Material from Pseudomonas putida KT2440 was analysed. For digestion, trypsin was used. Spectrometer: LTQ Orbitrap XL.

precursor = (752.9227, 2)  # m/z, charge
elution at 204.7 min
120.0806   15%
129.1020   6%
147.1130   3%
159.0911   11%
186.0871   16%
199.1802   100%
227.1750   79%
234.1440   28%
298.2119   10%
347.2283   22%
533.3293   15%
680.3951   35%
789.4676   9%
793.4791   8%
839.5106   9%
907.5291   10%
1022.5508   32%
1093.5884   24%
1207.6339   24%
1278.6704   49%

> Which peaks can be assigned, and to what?
120.0806: imm. F; 129.1020: y1-H2O; 147.1130: y1; 186.0871: internal AN; 199.1802: a2; 227.1750: b2; 234.1440: y2; 298.2119: b3; 347.2283: y3; 533.3293: y5; 680.3951: y6; 793.4791: y7; 907.5291: y8; 1022.5508: y9; 1093.5884: y10; 1207.6339: y11; 1278.6704: y12

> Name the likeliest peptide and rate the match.
LLANADNIFSVISK (99%)

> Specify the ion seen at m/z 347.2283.
That's y3 at m/z 347.2283, in other words the last 3 residues (ISK), charge 1+.

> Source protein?
Polyphosphate kinase (ppk, Q88CG4), residues 362 to 375.

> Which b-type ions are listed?
b2 and b3.

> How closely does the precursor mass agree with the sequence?
Theory gives m/z 752.9221; the error is then +0.8 ppm.